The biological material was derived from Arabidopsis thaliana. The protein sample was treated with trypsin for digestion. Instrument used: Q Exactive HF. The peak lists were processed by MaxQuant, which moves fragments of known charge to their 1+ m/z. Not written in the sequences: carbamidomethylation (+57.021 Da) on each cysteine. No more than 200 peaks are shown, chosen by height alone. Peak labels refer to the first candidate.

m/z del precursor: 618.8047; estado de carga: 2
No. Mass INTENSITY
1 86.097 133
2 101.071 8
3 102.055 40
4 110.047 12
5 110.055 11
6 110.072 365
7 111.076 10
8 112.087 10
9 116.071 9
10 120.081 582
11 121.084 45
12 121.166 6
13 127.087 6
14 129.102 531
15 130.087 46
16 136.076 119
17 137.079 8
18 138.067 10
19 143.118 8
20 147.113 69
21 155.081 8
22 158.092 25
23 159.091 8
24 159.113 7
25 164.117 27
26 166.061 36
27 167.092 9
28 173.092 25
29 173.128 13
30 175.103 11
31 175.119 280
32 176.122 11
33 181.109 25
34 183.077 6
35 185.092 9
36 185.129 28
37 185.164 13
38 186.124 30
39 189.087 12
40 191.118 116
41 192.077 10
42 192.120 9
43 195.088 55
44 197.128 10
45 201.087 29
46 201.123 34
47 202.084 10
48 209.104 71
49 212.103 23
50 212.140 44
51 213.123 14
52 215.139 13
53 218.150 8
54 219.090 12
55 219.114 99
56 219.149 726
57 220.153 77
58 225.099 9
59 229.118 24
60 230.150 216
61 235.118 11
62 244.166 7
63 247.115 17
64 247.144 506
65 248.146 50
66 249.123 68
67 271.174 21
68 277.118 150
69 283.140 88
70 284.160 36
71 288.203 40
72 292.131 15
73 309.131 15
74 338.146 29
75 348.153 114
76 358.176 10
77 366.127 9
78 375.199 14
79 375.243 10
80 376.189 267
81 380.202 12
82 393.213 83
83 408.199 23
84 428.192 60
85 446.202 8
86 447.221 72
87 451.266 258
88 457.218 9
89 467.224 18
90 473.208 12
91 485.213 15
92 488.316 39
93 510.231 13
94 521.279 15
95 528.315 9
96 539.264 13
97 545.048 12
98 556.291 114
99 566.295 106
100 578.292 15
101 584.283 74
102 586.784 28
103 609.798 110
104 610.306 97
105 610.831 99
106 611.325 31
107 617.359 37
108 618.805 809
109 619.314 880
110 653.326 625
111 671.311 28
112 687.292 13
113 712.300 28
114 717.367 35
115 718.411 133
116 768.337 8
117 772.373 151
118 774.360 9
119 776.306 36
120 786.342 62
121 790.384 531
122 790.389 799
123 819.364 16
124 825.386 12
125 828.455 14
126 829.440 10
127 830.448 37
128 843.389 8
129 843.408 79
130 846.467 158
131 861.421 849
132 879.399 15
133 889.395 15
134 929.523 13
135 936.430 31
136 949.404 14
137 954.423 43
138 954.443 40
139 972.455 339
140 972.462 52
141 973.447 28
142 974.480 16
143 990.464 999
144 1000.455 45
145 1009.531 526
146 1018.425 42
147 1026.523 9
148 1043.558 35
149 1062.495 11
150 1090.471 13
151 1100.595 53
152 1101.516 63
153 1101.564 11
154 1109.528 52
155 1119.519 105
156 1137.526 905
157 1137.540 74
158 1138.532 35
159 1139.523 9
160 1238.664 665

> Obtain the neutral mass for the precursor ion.
Computed: 1235.595 Da. Method: (m/z − 1.00728) × 2.

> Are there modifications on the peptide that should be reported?
No.

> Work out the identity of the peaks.
175.119 [y1] | 288.203 [y2] | 451.266 [y3] | 566.295 [y4] | 653.326 [y5] | 790.384 [y6] | 861.421 [y7] | 990.464 [y8] | 1137.526 [y9] | 247.144 [b2] | 376.189 [b3] | 447.221 [b4] | 584.283 [b5] | 671.311 [b6] | 786.342 [b7] | 949.404 [b8] | 1062.495 [b9] | 158.092 [y1-17] | 271.174 [y2-17] | 772.373 [y6-18] | 843.408 [y7-18] | 972.455 [y8-18] | 1119.519 [y9-18] | 358.176 [b3-18] | 768.337 [b7-18] | 219.149 [a2] | 556.291 [a5] | 609.798 [parent-18(2+)] | 618.805 [parent(2+)] | 173.092 [int. EA-28] | 181.109 [int. AH-28] | 183.077 [int. EA-18] | 201.087 [int. EA] | 209.104 [int. AH] | 225.099 [int. HS] | 249.123 [int. FE-28] | 277.118 [int. FE] | 338.146 [int. EAH] | 348.153 [int. FEA] | 366.127 [int. SDY] | 485.213 [int. FEAH] | 86.097 [Imm-L/I] | 102.055 [Imm-E] | 110.072 [Imm-H] | 112.087 [Imm-R-17] | 120.081 [Imm-F] | 136.076 [Imm-Y] | 111.076 [Imm-H+i] | 121.084 [Imm-F+i] | 137.079 [Imm-Y+i] | 176.122 [y1+i] | 220.153 [a2+i] | 248.146 [b2+i] | 1138.532 [y9+i]

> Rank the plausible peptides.
VFEAHSDYIR
Confidence in the match: 99%